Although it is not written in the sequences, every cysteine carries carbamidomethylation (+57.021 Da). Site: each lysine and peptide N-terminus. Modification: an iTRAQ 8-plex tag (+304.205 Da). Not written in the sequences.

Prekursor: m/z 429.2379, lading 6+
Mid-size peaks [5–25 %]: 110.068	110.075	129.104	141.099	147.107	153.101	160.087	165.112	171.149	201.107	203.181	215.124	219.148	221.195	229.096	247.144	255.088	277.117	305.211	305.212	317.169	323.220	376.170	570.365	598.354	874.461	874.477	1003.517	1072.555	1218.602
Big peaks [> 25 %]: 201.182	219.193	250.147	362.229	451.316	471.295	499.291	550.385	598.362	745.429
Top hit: GHVFEESQVAGTPMFVVK, high
Monoisotopic mass: 2569.3824 Da
Backbone bonds with an ion: 9 of 17
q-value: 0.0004
Neutral mass: 2569.384 Da
Residues whose order the peaks leave open: S7-Q8, V9-V16
Peak assignments: b2+ (499.291), y1+ (451.316), b1+ (362.229), a2+ (471.295), b3+ (598.362), b4+ (745.429), y2+ (550.385), b2++ (250.147), int(VF-CO) (219.148), b6+ (1003.517), b5+ (874.477), int(PMF) (376.170), int(FE) (277.117), a3+ (570.365), tag ion (305.212), b8+ (1218.602), int(VF) (247.144)

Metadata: organism=Mus musculus. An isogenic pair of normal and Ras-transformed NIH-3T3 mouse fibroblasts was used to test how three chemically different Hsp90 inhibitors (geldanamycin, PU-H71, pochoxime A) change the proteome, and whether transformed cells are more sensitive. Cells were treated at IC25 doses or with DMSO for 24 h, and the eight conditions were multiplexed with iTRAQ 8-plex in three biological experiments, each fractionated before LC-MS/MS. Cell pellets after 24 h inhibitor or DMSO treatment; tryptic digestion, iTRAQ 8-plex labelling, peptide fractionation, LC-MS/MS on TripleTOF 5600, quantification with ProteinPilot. Recorded for this sample: material: cultured fibroblast cells; time: 24 h treatment; medium: DMEM with 10% fetal bovine serum; mixed in run: normal NIH-3T3 and Ras-transformed NIH-3T3 cells treated with vehicle (DMSO), geldanamycin, PU-H71 or pochoxime A. The digesting enzyme was trypsin. Instrument used: TripleTOF 5600.